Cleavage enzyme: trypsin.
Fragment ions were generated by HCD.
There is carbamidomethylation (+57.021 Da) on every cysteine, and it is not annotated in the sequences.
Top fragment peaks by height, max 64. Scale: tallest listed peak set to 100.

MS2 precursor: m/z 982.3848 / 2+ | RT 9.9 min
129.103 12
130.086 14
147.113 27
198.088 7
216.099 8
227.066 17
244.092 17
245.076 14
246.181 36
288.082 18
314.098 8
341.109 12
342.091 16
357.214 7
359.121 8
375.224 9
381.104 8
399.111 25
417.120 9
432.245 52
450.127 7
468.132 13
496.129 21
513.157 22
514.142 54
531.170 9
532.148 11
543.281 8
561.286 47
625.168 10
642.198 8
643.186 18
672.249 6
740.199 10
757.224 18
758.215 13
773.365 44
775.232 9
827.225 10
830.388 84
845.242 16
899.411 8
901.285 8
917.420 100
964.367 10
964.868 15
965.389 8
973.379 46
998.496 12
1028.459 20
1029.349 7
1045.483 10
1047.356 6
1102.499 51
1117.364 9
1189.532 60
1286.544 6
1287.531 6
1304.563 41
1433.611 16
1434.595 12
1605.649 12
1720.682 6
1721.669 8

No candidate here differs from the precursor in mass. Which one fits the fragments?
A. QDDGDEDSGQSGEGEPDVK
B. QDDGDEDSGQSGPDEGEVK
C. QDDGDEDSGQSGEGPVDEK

Candidate B, QDDGDEDSGQSGPDEGEVK. b and y ions matched: 17 for A, 20 for B and 16 for C.

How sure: 99%
Annotated peaks: 129.103 y1-H2O+ | 130.086 y1-NH3+ | 147.113 y1+ | 216.099 a2+ | 227.066 b2-NH3+ | 244.092 b2+ | 245.076 int DE | 246.181 y2+ | 288.082 int DDG | 341.109 b3-H2O+ | 342.091 b3-NH3+ | 357.214 y3-H2O+ | 359.121 b3+ | 375.224 y3+ | 399.111 b4-NH3+ | 432.245 y4+ | 513.157 b5-H2O+ | 514.142 b5-NH3+ | 531.170 b5+ | 543.281 y5-H2O+ | 561.286 y5+ | 642.198 b6-H2O+ | 643.186 b6-NH3+ | 757.224 b7-H2O+ | 758.215 b7-NH3+ | 773.365 y7+ | 775.232 b7+ | 830.388 y8+ | 845.242 b8-NH3+ | 899.411 y9-H2O+ | 901.285 b9-H2O+ | 917.420 y9+ | 973.379 prec-H2O++ | 1028.459 y10-NH3+ | 1045.483 y10+ | 1047.356 b10+ | 1102.499 y11+ | 1117.364 b11-NH3+ | 1189.532 y12+ | 1286.544 y13-H2O+ | 1287.531 y13-NH3+ | 1304.563 y13+ | 1433.611 y14+ | 1605.649 y16+ | 1720.682 y17+